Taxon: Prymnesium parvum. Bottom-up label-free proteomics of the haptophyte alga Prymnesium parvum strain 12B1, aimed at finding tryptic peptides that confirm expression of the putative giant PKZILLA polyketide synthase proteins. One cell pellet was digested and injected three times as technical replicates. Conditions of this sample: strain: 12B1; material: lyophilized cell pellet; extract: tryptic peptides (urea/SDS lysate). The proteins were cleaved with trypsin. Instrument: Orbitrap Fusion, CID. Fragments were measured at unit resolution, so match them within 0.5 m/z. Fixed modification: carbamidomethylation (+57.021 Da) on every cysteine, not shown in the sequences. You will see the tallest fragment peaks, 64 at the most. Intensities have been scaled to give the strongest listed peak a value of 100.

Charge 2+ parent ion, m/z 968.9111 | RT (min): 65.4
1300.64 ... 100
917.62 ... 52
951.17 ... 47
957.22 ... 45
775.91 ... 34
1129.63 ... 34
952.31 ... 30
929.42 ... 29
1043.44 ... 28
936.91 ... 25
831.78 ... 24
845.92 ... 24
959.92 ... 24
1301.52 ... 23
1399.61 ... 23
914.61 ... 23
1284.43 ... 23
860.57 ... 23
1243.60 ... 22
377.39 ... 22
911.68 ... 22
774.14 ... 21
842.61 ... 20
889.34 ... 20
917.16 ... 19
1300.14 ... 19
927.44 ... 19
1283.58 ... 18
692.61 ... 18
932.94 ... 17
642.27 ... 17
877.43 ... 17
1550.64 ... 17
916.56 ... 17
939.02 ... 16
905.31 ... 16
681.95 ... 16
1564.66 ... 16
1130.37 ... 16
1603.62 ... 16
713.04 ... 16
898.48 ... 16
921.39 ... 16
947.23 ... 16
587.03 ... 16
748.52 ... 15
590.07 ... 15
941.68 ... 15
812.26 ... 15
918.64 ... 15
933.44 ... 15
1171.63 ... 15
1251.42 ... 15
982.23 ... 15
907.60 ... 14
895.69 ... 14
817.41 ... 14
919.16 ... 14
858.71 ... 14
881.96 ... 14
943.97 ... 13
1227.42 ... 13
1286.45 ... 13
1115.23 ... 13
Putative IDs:
  M[Oxidation]SVGFVGNSTCM[Oxidation]QEVMK (moderate, 80%)
  M[Oxidation]SVGFVGNSTCMQEVM[Oxidation]K (very low, 15%)
The doubt is over which residue is modified.
Source protein: Tubulin beta chain (AB1Y20_017921, A0AB34JNV9) | Organism: Prymnesium parvum | Neutral mass: 1935.808 Da
Peak identities (top candidate): 377.39 is y3, 941.68 is y7, 1129.63 is y9, 1243.60 is y10, 1300.64 is y11, 1399.61 is y12, 774.14 is y13 2+, 1603.62 is y14, 1283.58 is y11-NH3, 877.43 is b9-H2O, 895.69 is y16 2+ or b9, 959.92 is p-H2O 2+, 1301.52 is y11 isotope